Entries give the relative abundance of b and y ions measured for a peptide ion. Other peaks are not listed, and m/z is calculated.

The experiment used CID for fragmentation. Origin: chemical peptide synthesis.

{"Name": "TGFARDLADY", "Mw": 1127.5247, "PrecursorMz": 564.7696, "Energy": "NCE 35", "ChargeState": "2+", "mzs": [182.0812, 297.1081, 306.1448, 368.1452, 377.1819, 381.2007, 416.7192, 474.2327, 481.2293, 485.7351, 514.2458, 533.2831, 596.2562, 648.3100, 752.3574, 761.3940, 823.3945, 832.4312, 947.4581, 970.4629], "intensities": [12, 39, 7, 10, 5, 4, 5, 100, 3, 27, 5, 37, 8, 5, 9, 36, 16, 89, 58, 7], "label": ["y1", "y2", "b3", "y3", "b4", "b7^2", "b8^2", "b9^2", "y4", "y8^2", "y9^2", "b5", "y5", "b6", "y6", "b7", "y7", "b8", "b9", "y8"]}

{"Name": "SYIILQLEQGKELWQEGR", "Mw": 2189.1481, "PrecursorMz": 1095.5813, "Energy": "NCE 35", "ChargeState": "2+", "mzs": [361.1830, 364.1867, 477.2708, 489.2416, 551.7856, 590.3548, 615.8149, 675.3209, 701.8824, 718.4134, 736.8782, 758.4245, 788.4050, 800.9075, 831.4974, 851.4642, 857.4496, 913.9916, 915.4935, 917.4476, 960.5400, 970.5336, 980.0148, 1008.5255, 1045.5425, 1052.0653, 1088.5986, 1102.5640, 1145.6201, 1230.6226, 1273.7151, 1359.6652, 1402.7577, 1472.7493, 1515.8417, 1600.8077, 1701.9210, 1713.8918, 1826.9760, 1829.9796, 1959.0222], "intensities": [7, 17, 19, 21, 2, 14, 2, 50, 8, 14, 6, 2, 66, 14, 19, 2, 52, 50, 5, 77, 17, 29, 3, 4, 31, 16, 2, 60, 14, 59, 7, 100, 27, 81, 22, 48, 12, 40, 7, 7, 14], "label": ["y3", "b3", "b4", "y4", "y9^2", "b5", "y10^2", "y5", "b12^2", "b6", "y12^2", "b13^2", "y6", "y13^2", "b7", "b14^2", "y14^2", "y15^2", "b15^2", "y7", "b8", "y16^2", "b16^2", "b17^2", "y8", "y17^2", "b9", "y9", "b10", "y10", "b11", "y11", "b12", "y12", "b13", "y13", "b14", "y14", "y15", "b15", "b16"]}

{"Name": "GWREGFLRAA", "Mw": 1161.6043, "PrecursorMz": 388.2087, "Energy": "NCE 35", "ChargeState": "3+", "mzs": [159.1002, 161.0921, 200.6082, 215.6423, 244.1080, 265.1295, 289.1765, 293.6403, 317.1932, 367.1745, 382.2085, 400.2092, 423.7165, 430.2773, 460.2591, 501.7670, 529.2518, 537.2856, 553.2987, 577.3456, 586.2732, 634.3671, 733.3416], "intensities": [6, 2, 1, 27, 25, 4, 22, 10, 39, 44, 23, 7, 8, 100, 86, 6, 8, 12, 4, 14, 17, 4, 6], "label": ["y3^2", "y2", "b3^2", "y4^2", "b2", "b4^2", "y5^2", "b5^2", "y3", "b6^2", "y7^2", "b3", "b7^2", "y4", "y8^2", "b8^2", "b4", "b9^2", "y9^2", "y5", "b5", "y6", "b6"]}

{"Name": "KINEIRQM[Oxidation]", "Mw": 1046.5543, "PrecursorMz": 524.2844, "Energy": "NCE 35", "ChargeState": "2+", "mzs": [166.0532, 242.1863, 294.1118, 356.2292, 441.7614, 450.2129, 460.2369, 485.2718, 563.2970, 598.3559, 692.3396, 754.4570, 806.3825, 882.5156, 919.4666], "intensities": [4, 7, 4, 4, 15, 41, 11, 15, 41, 7, 19, 11, 100, 7, 52], "label": ["y1", "b2", "y2", "b3", "b7^2", "y3", "y7^2", "b4", "y4", "b5", "y5", "b6", "y6", "b7", "y7"]}

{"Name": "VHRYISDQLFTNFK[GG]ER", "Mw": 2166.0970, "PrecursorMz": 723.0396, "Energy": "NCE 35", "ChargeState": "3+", "mzs": [237.1346, 304.1616, 335.1952, 347.1876, 393.2357, 404.2090, 436.2247, 454.7329, 500.2540, 528.2671, 546.2994, 556.7960, 584.8091, 630.3302, 648.8384, 669.3831, 680.8541, 693.3679, 706.3519, 737.8755, 749.8679, 756.4152, 807.4108, 811.4097, 871.4421, 887.9416, 908.4584, 932.4786, 965.9921, 996.9999, 999.5007, 1055.5269, 1112.5847, 1168.6110, 1259.6531, 1296.6696], "intensities": [3, 6, 2, 2, 2, 3, 13, 7, 54, 17, 23, 100, 6, 75, 6, 12, 42, 25, 11, 10, 3, 2, 38, 15, 18, 3, 66, 11, 7, 12, 13, 36, 19, 5, 6, 2], "label": ["b2", "y2", "b5^2", "y4^2", "b3", "y5^2", "b7^2", "y6^2", "b8^2", "y7^2", "y3", "b9^2", "y8^2", "b10^2", "y9^2", "b5", "b11^2", "y4", "y10^2", "b12^2", "y11^2", "b6", "y5", "b13^2", "b7", "y13^2", "y6", "b14^2", "y14^2", "b15^2", "b8", "y7", "b9", "y8", "b10", "y9"]}

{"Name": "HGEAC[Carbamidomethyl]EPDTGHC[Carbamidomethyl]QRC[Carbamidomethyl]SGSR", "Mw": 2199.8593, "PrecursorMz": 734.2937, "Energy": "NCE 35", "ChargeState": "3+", "mzs": [324.1302, 395.1674, 555.1980, 566.2351, 574.2458, 602.7565, 653.2804, 684.2406, 722.3362, 759.3203, 823.8416, 896.3203, 898.3383, 903.8569, 939.3754, 1003.8967, 1032.4075], "intensities": [4, 2, 2, 2, 1, 2, 100, 12, 9, 34, 5, 25, 2, 18, 41, 34, 61], "label": ["b3", "b4", "b5", "y5", "y9^2", "y10^2", "y11^2", "b6", "y6", "y13^2", "y14^2", "b8", "b15^2", "y15^2", "y16^2", "y17^2", "y18^2"]}

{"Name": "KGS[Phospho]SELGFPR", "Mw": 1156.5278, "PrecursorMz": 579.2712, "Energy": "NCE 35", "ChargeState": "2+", "mzs": [175.1190, 186.1237, 272.1717, 285.1020, 295.1765, 341.6440, 353.1221, 370.1548, 403.2138, 419.2401, 440.1541, 443.6890, 476.2616, 492.2153, 515.2237, 569.1967, 589.3456, 682.2808, 718.3882, 739.3022, 805.4203, 886.3706, 972.4186, 983.4234, 1029.4401], "intensities": [13, 25, 100, 2, 2, 8, 10, 2, 6, 58, 2, 3, 99, 5, 21, 56, 77, 42, 21, 16, 98, 85, 27, 4, 24], "label": ["y1", "b2", "y2", "b5^2", "y5^2", "b6^2", "b3", "b7^2", "y7^2", "y3", "b4", "b8^2", "y4", "b9^2", "y9^2", "b5", "y5", "b6", "y6", "b7", "y7", "b8", "y8", "b9", "y9"]}

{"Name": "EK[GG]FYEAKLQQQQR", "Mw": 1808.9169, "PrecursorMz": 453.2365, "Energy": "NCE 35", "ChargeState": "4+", "mzs": [175.1190, 280.1510, 303.1775, 310.1823, 333.8613, 341.6634, 372.1878, 375.1976, 376.8755, 400.7223, 406.1847, 417.8838, 431.2361, 441.7032, 460.5700, 464.7698, 480.2528, 500.2883, 503.2562, 505.7507, 519.2562, 545.9424, 559.2947, 560.9654, 562.2928, 564.8096, 626.3220, 646.3413, 682.3195, 690.3513, 719.8755], "intensities": [1, 2, 15, 2, 3, 5, 5, 1, 4, 1, 8, 9, 45, 12, 3, 7, 11, 73, 8, 1, 4, 1, 4, 3, 2, 100, 9, 11, 2, 2, 1], "label": ["y1", "y4^2", "y2", "y7^3", "y8^3", "b4^2", "b2", "b8^3", "y9^3", "y6^2", "b5^2", "b9^3", "y3", "b6^2", "b10^3", "y7^2", "y11^3", "y8^2", "b11^3", "b7^2", "b3", "b12^3", "y4", "y12^3", "b8^2", "y9^2", "b9^2", "y10^2", "b4", "b10^2", "y11^2"]}

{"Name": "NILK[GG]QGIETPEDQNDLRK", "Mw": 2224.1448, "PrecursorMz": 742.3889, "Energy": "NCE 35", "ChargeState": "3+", "mzs": [228.1343, 341.2183, 356.2110, 387.2169, 416.2980, 444.7303, 531.3250, 557.7780, 583.3562, 608.3018, 645.3679, 672.8231, 711.4148, 726.8701, 729.3652, 757.8759, 768.4363, 773.4265, 821.9052, 847.9208, 881.5203, 888.4534, 942.9741, 999.5162, 1010.5629, 1040.0269, 1111.6106, 1114.5487, 1215.5964, 1337.7059, 1452.7329], "intensities": [3, 6, 5, 4, 6, 2, 1, 20, 6, 11, 2, 10, 5, 6, 2, 37, 1, 5, 36, 1, 2, 2, 60, 100, 2, 2, 3, 5, 2, 1, 2], "label": ["b2", "b3", "b5^2", "y6^2", "y3", "y7^2", "y4", "y9^2", "b4", "y10^2", "y5", "y11^2", "b5", "b12^2", "y12^2", "y13^2", "b6", "y6", "y14^2", "b14^2", "b7", "y7", "y15^2", "y16^2", "b8", "b17^2", "b9", "y9", "y10", "b11", "b12"]}

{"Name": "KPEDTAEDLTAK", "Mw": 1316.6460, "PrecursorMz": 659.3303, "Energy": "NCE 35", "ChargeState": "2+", "mzs": [218.1499, 226.1550, 319.1976, 355.1976, 432.2816, 443.6931, 470.2245, 546.7564, 547.3086, 550.7590, 571.2722, 586.2775, 595.2828, 642.3093, 676.3512, 747.3883, 771.3519, 848.4360, 886.3788, 963.4630, 999.4630, 1092.5055, 1100.5106, 1171.5477, 1189.5583], "intensities": [6, 14, 9, 6, 48, 3, 19, 2, 16, 4, 5, 14, 100, 9, 8, 14, 12, 42, 54, 45, 12, 52, 16, 26, 69], "label": ["y2", "b2", "y3", "b3", "y4", "b8^2", "b4", "y10^2", "y5", "b10^2", "b5", "b11^2", "y11^2", "b6", "y6", "y7", "b7", "y8", "b8", "y9", "b9", "y10", "b10", "b11", "y11"]}

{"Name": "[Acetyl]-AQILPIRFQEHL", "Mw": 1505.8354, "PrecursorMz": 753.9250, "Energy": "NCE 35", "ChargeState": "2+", "mzs": [242.1135, 269.1608, 355.1976, 398.2034, 468.2816, 520.2878, 576.8298, 633.3719, 673.3304, 688.3777, 697.4012, 829.4315, 834.5196, 942.5156, 981.5880, 1039.5684, 1109.6466, 1152.6523, 1238.6892, 1265.7365], "intensities": [20, 5, 35, 2, 8, 9, 11, 6, 3, 40, 29, 7, 5, 2, 4, 100, 12, 18, 29, 4], "label": ["b2", "y2", "b3", "y3", "b4", "y8^2", "y9^2", "y10^2", "y5", "b11^2", "y11^2", "y6", "b7", "y7", "b8", "y8", "b9", "y9", "b10", "y10"]}

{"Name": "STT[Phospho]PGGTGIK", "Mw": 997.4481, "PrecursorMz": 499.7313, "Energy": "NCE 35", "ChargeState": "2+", "mzs": [147.1128, 189.0870, 238.1474, 260.1969, 315.1845, 317.2183, 370.1010, 405.6915, 418.2660, 456.2153, 467.1537, 475.2875, 524.1752, 532.3090, 581.1967, 629.3617, 739.2658, 810.3757, 852.3499], "intensities": [4, 23, 1, 1, 3, 4, 34, 13, 3, 9, 12, 10, 1, 6, 1, 100, 1, 30, 3], "label": ["y1", "b2", "y5^2", "y2", "y7^2", "y3", "b3", "y8^2", "y4", "y9^2", "b4", "y5", "b5", "y6", "b6", "y7", "b8", "y8", "b9"]}